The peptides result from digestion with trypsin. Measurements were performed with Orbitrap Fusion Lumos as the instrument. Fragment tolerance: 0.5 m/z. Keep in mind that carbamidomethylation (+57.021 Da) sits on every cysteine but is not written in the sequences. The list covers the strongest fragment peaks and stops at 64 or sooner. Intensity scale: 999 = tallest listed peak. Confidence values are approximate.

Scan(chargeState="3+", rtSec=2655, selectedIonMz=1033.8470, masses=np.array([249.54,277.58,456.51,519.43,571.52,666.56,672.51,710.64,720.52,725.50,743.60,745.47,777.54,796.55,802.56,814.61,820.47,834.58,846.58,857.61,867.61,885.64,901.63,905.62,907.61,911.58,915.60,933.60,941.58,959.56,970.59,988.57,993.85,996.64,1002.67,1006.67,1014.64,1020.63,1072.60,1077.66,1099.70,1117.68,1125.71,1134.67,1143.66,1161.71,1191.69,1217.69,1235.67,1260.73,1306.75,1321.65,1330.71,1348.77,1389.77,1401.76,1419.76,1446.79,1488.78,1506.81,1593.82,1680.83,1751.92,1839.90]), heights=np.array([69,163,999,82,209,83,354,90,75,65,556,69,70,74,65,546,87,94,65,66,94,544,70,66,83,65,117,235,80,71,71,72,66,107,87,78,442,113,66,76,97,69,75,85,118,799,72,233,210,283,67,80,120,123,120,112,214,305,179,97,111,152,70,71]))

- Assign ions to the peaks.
  456.51 -> y4; 519.43 -> b4; 571.52 -> y5; 672.51 -> y6; 710.64 -> b16²⁺; 720.52 -> b7; 725.50 -> y7-H2O; 743.60 -> y7; 777.54 -> b8; 796.55 -> y8-H2O; 814.61 -> y8; 834.58 -> b9; 867.61 -> y9-H2O or y17-H2O²⁺; 885.64 -> y9; 905.62 -> a10; 911.58 -> b20-H2O²⁺; 915.60 -> b10-H2O; 933.60 -> b10; 996.64 -> y10-H2O; 1002.67 -> b11-H2O; 1014.64 -> y10; 1020.63 -> b11; 1077.66 -> b12; 1117.68 -> b13-NH3; 1134.67 -> b13; 1143.66 -> b24²⁺ or y11-H2O; 1161.71 -> y11; 1217.69 -> b14-H2O; 1235.67 -> b14; 1260.73 -> y12; 1330.71 -> b15-H2O; 1348.77 -> b15; 1389.77 -> y13; 1401.76 -> b16-H2O; 1419.76 -> b16; 1446.79 -> y14; 1488.78 -> b17-H2O; 1506.81 -> b17; 1593.82 -> y15; 1680.83 -> y16; 1751.92 -> y17; 1839.90 -> b20

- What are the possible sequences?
  IYLEGGSGGVSGGTLASFGEVFEAAATDPLAR (confident)

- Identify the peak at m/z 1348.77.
  m/z 1348.77: b15, the first 15 residues (IYLEGGSGGVSGGTL), charge 1+.